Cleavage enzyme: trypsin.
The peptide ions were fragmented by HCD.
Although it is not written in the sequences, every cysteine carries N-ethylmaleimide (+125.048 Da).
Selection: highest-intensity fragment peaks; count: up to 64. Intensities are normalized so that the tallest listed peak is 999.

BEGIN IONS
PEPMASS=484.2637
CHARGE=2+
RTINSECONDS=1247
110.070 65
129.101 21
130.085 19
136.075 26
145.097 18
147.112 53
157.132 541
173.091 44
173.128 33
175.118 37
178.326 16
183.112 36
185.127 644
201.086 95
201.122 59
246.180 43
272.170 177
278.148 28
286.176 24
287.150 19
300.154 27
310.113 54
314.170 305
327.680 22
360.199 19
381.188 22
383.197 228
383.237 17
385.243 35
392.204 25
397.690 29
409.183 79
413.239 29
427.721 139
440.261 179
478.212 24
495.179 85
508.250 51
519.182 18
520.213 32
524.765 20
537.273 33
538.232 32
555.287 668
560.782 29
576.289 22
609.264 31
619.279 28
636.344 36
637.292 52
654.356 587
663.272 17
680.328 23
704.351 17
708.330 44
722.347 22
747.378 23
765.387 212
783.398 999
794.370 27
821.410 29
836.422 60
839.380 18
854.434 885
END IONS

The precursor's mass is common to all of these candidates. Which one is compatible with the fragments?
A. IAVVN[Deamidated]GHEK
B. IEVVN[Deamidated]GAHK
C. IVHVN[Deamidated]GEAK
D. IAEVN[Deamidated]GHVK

D fits best. In terms of matched b and y ions, the counts are 7 for A, 4 for B, 4 for C and 17 for D.

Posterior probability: 99%
Ion assignments: 110.070 (imm(H)) | 129.101 (y1-H2O) | 130.085 (y1-NH3) | 147.112 (y1) | 157.132 (a2) | 173.091 (int(AE-CO)) | 185.127 (b2) | 201.086 (int(AE)) | 246.180 (y2) | 278.148 (y5²⁺) | 286.176 (a3) | 300.154 (int(AEV)) | 310.113 (int(N[Deamidated]GH)) | 314.170 (b3) | 327.680 (y6²⁺) | 383.197 (y7-H2O²⁺) | 383.237 (y3) | 385.243 (a4) | 392.204 (y7²⁺) | 409.183 (int(VN[Deamidated]GH)) | 413.239 (b4) | 427.721 (y8²⁺) | 440.261 (y4) | 555.287 (y5) | 654.356 (y6) | 722.347 (b7) | 765.387 (y7-H2O) | 783.398 (y7) | 821.410 (b8) | 836.422 (y8-H2O) | 854.434 (y8)